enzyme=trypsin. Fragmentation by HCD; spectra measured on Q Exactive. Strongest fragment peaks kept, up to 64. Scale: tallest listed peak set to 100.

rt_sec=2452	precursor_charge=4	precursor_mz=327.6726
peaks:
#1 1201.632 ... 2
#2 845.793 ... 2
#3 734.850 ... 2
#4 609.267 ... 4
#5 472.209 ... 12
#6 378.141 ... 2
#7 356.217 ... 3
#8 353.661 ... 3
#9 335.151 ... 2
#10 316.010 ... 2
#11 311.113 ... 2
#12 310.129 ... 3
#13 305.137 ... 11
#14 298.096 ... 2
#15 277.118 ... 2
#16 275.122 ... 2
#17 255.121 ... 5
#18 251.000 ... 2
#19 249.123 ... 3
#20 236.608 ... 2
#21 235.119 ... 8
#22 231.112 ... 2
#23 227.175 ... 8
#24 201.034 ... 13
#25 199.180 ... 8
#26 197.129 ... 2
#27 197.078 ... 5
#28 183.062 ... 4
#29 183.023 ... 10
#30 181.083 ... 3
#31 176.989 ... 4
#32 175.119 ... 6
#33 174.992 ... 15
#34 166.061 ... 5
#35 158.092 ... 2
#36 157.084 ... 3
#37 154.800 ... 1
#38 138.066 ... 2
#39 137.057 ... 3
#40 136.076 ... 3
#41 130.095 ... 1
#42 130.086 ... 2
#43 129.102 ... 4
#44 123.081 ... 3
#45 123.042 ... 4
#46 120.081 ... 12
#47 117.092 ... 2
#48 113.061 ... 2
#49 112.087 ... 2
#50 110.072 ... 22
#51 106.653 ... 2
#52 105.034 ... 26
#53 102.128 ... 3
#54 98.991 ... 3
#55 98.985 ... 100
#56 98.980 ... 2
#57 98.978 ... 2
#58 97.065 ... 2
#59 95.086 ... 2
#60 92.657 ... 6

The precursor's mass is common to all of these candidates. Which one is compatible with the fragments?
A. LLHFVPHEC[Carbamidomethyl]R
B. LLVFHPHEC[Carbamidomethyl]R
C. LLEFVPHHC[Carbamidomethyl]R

Answer: C
Matched ions (b and y): 3 for A, 3 for B and 9 for C.

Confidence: 0.99
Fragment ions:
- Imm-H, 110.072
- Imm-R-NH3, 112.087
- Imm-F, 120.081
- y1-NH3, 158.092
- y1, 175.119
- a2, 199.180
- b2, 227.175
- y3^2+, 236.608
- y4^2+, 305.137
- y2, 335.151
- y5^2+, 353.661
- b3, 356.217
- y3, 472.209
- y4, 609.267